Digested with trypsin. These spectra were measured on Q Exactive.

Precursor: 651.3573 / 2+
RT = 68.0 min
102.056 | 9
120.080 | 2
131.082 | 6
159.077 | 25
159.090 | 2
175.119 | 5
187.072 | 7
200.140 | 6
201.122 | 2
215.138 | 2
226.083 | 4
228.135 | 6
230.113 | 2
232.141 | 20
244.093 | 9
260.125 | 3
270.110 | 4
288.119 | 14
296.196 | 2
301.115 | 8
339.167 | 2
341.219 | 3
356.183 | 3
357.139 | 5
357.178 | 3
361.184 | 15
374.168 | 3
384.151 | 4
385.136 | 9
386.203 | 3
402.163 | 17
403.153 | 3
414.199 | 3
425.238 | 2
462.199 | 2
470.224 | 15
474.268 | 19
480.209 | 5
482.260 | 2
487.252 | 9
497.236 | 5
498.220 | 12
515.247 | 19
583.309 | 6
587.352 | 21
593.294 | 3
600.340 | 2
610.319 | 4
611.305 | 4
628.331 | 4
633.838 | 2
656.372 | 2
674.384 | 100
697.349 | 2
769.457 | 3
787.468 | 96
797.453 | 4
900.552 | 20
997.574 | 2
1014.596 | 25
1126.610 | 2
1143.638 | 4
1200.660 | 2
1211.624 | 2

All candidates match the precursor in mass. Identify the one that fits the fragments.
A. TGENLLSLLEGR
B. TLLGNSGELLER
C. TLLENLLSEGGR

Pick A, TGENLLSLLEGR.

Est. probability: 99%
Annotation: {"102.056": "immonium E", "131.082": "a2", "159.077": "b2", "175.119": "y1", "187.072": "int. GE", "200.140": "int. NL-CO", "201.122": "int. LS", "226.083": "int. EN-H2O", "228.135": "int. NL", "232.141": "y2", "244.093": "int. EN", "260.125": "a3", "270.110": "b3-H2O", "288.119": "b3", "301.115": "int. GEN", "339.167": "int. ENL-H2O", "341.219": "int. NLL", "357.178": "int. ENL", "361.184": "y3", "374.168": "a4", "384.151": "b4-H2O", "385.136": "b4-NH3", "402.163": "b4", "414.199": "int. GENL", "474.268": "y4", "487.252": "a5", "497.236": "b5-H2O", "498.220": "b5-NH3", "515.247": "b5", "587.352": "y5", "600.340": "a6", "610.319": "b6-H2O", "611.305": "b6-NH3", "628.331": "b6", "656.372": "y6-H2O", "674.384": "y6", "697.349": "b7-H2O", "769.457": "y7-H2O", "787.468": "y7", "900.552": "y8", "997.574": "y9-NH3", "1014.596": "y9", "1126.610": "y10-NH3", "1143.638": "y10", "1200.660": "y11"}